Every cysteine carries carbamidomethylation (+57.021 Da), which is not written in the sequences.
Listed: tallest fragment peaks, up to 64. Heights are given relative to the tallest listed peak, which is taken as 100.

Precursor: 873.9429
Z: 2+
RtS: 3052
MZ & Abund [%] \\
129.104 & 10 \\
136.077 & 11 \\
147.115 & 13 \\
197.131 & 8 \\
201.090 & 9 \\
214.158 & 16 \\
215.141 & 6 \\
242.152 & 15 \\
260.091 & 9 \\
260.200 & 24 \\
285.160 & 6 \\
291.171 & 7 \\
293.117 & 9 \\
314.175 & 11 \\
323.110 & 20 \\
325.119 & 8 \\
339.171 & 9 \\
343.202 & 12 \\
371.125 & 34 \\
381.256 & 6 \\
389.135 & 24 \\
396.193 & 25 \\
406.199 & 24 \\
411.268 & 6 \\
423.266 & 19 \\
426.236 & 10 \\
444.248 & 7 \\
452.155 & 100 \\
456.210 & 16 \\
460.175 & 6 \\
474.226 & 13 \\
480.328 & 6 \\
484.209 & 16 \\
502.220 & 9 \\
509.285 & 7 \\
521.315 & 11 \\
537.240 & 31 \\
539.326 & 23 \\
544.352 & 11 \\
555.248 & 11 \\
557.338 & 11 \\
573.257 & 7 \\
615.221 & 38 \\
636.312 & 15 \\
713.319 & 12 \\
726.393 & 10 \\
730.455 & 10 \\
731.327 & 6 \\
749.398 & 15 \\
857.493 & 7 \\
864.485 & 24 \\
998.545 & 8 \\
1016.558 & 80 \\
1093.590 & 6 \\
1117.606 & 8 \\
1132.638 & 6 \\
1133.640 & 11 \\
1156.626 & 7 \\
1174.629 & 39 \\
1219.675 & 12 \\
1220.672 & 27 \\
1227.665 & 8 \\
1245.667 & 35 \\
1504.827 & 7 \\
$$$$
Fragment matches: y10 at 1016.56 | y12 at 1174.63 | y13 at 1245.67 | b4-H2O at 371.13 | y5 at 537.24 | y4 at 406.20 | b4 at 389.14 | b5-H2O at 484.21 | internal-IAG at 242.15 | y7 at 749.40 | y6 at 636.31 | a5 at 474.23 | y1 at 147.12 | b8-H2O at 713.32 | internal-IAGT at 343.20 | b6-H2O at 555.25 | y1-H2O at 129.10 | b5 at 502.22 | internal-SGD at 260.09 | y10-H2O at 998.55 | y11 at 1117.61 | y13-H2O at 1227.67 | y3 at 291.17 | y12-H2O at 1156.63 | b6 at 573.26 | internal-PGIL at 381.26 | internal-PGILV at 480.33 | b8 at 731.33
Best hit: ESGDIAGTPGILVMN[+0.9840]GSK [secure, 99%]
Molecular formula: C73H123N19O28S | Calculated mass: 1745.8506 Da | Matched intensity: 47% | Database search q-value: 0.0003 | From protein: Phosphate propanoyltransferase (eutD, A0AAW9JYQ1) | Location: 109-126 | Measured neutral mass: 1745.871 Da

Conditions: Experimental condition: material: bacterial cells; medium: meat simulation medium; time: exponential growth phase. Enzyme used for proteolysis: trypsin. Fragment spectra were generated by HCD and measured on Q Exactive HF-X.